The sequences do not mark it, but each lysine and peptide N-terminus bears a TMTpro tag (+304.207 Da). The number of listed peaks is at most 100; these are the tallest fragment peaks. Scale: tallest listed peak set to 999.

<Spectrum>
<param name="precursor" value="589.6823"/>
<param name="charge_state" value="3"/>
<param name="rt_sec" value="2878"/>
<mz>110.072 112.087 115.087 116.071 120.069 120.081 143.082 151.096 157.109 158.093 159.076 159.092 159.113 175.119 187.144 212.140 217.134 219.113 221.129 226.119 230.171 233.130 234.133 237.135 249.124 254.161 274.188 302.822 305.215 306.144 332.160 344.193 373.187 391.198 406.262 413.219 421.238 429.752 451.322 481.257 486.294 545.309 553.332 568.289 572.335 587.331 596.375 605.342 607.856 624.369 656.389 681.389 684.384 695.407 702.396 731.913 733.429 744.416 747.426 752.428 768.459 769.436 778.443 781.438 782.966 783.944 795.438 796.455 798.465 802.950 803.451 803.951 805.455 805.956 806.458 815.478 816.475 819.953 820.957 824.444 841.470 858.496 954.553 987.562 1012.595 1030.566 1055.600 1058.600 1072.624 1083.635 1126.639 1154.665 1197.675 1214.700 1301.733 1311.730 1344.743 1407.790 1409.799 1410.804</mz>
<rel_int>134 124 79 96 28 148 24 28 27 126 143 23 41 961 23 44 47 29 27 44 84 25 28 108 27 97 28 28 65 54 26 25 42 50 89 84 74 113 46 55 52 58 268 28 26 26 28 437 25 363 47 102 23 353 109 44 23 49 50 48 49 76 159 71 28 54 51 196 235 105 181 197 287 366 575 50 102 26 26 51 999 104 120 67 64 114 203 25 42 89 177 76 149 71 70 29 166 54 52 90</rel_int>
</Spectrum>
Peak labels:
175.12,y1 +R
274.19,y2 +V
605.34,y5 +PFS
858.50,y7 +PR
429.75,y7²⁺
486.29,y8²⁺ +I
1072.62,y9 +T
572.34,y10²⁺ +A
1214.70,y11 +A
607.86,y11²⁺
681.39,y12²⁺ +F
406.26,b1 +T
553.33,b2 +F
624.37,b3 +A
695.41,b4 +A
796.46,b5 +T
747.43,b11²⁺
157.11,y1-H2O
158.09,y1-NH3
344.19,y3-NH3
587.33,y5-H2O
744.42,y6-NH3
841.47,y7-NH3
421.24,y7-NH3²⁺
954.55,y8-NH3
1055.60,y9-NH3
1126.64,y10-NH3
1197.68,y11-NH3
1344.74,y12-NH3
778.44,b5-H2O
596.38,a3
768.46,a5
115.09,int. AA-CO
143.08,int. AA
219.11,int. FA
254.16,int. PR
332.16,int. PFS
391.20,int. FAAT
684.38,int. PRPFSV
112.09,Imm-R-NH3
120.08,Imm-F
305.22,tag ion
Sequence: TFAATIPRPFSVR (confident)
Theoretical neutral mass: 1766.0164 Da | Share of listed intensity explained: 57% | Bond coverage: 9 of 12 | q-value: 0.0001 | Protein match: Phenylalanine-4-hydroxylase (Pah, P16331) | Species: Mus musculus | Residues the ladder does not order: P7-R8, P9-S11

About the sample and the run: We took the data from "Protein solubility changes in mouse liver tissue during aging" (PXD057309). Sample organism: Mus musculus. Sample details: run type: fraction series; material: liver; fraction: 15. Proteins were digested with trypsin. The instrument in this experiment was Orbitrap Exploris 480; ions were fragmented by HCD.